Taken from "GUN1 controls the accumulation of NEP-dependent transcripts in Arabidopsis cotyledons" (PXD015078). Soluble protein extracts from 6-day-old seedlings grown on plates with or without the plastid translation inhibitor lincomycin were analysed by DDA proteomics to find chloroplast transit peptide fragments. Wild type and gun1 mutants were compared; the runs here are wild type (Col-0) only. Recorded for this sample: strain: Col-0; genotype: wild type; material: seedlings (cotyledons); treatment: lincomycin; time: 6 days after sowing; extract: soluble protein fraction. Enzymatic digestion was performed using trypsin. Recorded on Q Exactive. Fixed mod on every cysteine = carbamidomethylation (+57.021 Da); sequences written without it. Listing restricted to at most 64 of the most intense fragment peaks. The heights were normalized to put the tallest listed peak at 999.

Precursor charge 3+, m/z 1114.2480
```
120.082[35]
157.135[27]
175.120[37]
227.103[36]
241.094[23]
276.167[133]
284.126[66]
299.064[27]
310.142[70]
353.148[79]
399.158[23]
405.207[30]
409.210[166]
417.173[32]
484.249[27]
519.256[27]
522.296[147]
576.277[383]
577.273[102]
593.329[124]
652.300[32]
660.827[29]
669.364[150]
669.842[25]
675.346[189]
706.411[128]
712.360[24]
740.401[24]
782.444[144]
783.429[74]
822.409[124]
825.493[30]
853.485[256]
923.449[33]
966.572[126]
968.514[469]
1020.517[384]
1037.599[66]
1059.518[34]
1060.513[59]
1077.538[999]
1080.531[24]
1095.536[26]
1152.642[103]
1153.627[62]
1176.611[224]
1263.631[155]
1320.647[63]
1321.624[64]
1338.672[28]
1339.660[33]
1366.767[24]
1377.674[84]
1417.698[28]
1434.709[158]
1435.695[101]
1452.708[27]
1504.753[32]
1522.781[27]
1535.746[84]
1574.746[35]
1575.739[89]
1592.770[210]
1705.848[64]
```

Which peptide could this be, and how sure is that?
ALPPDVLFIADPEGSLLGTGNSVGPTFVGNETR
Probability: 99%

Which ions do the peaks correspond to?
imm. F (120.08); a2 (157.14); y1 (175.12); int(PE) (227.10); y2 (276.17); int(ADP) (284.13); int(PPD) (310.14); y3 (405.21); int(PPDV) (409.21); y4 (519.26); int(PPDVL) (522.30); y5 (576.28); b6 (593.33); int(PPDVLF) (669.36); y6 (675.35); b7 (706.41); y7 (822.41); a8 (825.49); b8 (853.49); y8 (923.45); b9 (966.57); y9 (1020.52); b10 (1037.60); y10-H2O (1059.52); y10-NH3 (1060.51); y10 (1077.54); b11 (1152.64); y11 (1176.61); y12 (1263.63); y13 (1377.67); y14-NH3 (1417.70); y14 (1434.71); b15-H2O (1504.75); b15 (1522.78); y15 (1535.75); y16-H2O (1574.75); y16-NH3 (1575.74); y16 (1592.77); y17 (1705.85)

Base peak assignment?
m/z 1077.538 is due to y10, that is, the last 10 residues (GPTFVGNETR), charge 1+.